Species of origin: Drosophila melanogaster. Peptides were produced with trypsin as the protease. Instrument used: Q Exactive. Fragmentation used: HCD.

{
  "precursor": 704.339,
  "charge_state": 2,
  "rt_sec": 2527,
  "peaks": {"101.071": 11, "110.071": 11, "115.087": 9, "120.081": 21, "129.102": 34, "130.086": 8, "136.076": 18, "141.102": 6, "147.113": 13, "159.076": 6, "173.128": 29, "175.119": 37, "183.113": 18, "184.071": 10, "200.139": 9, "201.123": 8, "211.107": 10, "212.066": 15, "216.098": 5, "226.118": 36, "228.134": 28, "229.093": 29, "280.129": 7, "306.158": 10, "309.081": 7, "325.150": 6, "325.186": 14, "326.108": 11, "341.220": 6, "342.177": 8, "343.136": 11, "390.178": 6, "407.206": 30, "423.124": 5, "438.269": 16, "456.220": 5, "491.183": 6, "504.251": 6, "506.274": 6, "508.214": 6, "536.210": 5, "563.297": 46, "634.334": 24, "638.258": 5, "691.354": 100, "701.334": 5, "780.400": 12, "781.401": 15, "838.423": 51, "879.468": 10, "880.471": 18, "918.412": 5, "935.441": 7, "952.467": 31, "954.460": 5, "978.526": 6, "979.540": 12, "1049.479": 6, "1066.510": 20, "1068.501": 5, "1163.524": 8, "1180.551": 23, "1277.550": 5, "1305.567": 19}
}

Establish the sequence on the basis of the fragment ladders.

A neutral mass of 1406.663 Da follows from the precursor at m/z 704.339 with charge 2+.

From a start of water plus a proton (19.018), the y ions read from the C-terminal end:
y1 175.119: +156.101 = R
y2 306.158: +131.039 = M
y3 407.206: +101.048 = T
y4 506.274: +99.068 = V
y5 563.297: +57.023 = G
y6 634.334: +71.037 = A
y7 691.354: +57.020 = G
y8 838.423: +147.069 = F
y9 952.467: +114.044 = N
y10 1066.510: +114.043 = N
y11 1180.551: +114.041 = N
Last y ion to whole peptide (MH+): 227.12 = tentatively A + R, or L/I + N, or Q + V, order unknown

b series from the N-terminal end, starting value H+ (1.007):
b2 228.134: +227.127 = tentatively A + R, or L/I + N, or Q + V, order unknown
b3 342.177: +114.043 = N
b4 456.220: +114.043 = N

Putting the steps together: [227.127]NNNFGAGVTMR. This is not a full sequence.

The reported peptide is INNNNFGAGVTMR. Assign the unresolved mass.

227.127 Da is IN, whose residues add up to 227.127.
Total: 1406.672 Da calculated, 1406.663 Da from the precursor.

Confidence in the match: 0.90
Fragment matches: y7 at 691.35 | y8 at 838.42 | y5 at 563.30 | y1 at 175.12 | y9 at 952.47 | y3 at 407.21 | internal VT-CO at 173.13 | internal NN at 229.09 | b2 at 228.13 | y6 at 634.33 | y11 at 1180.55 | imm(F) at 120.08 | y10 at 1066.51 | internal VT-H2O at 183.11 | internal NNN at 343.14 | y2 at 306.16 | b2-NH3 at 211.11 | a2 at 200.14 | internal VT at 201.12 | b3 at 342.18 | y11-NH3 at 1163.52 | y9-NH3 at 935.44 | y10-NH3 at 1049.48 | y4 at 506.27 | b3-NH3 at 325.15 | y3-NH3 at 390.18 | b4 at 456.22